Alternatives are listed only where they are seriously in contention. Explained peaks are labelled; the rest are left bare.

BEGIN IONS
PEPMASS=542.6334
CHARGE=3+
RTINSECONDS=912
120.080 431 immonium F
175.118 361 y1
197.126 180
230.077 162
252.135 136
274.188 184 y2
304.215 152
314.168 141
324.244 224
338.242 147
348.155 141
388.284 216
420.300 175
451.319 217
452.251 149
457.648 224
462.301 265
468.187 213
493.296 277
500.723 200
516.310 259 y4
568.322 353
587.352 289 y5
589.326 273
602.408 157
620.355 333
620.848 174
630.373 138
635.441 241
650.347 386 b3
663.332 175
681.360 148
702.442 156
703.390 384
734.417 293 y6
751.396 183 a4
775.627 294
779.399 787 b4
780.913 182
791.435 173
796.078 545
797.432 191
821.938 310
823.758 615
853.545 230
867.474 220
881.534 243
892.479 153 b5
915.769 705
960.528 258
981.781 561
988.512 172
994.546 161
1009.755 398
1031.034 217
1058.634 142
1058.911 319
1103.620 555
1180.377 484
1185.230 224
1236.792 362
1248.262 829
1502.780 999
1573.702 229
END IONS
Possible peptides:
1. (tmtpro)-MVDELFAEIVR, high
Modifications: a TMTpro tag on the N-terminus; Elemental formula: C67[13C]7H121N15[15N]2O21S; Calculated mass: 1624.8819 Da; Explained intensity: 18%

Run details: Sampled organism(s): Homo sapiens. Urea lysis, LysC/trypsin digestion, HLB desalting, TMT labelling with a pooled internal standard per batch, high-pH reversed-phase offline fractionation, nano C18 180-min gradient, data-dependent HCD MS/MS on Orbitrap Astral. The sample: run type: fraction series; material: spinal cord tissue; extract: high-pH reversed-phase peptide fraction; fraction: 87. Proteolytic enzyme: trypsin. MS/MS on Orbitrap Astral, fragmentation by HCD.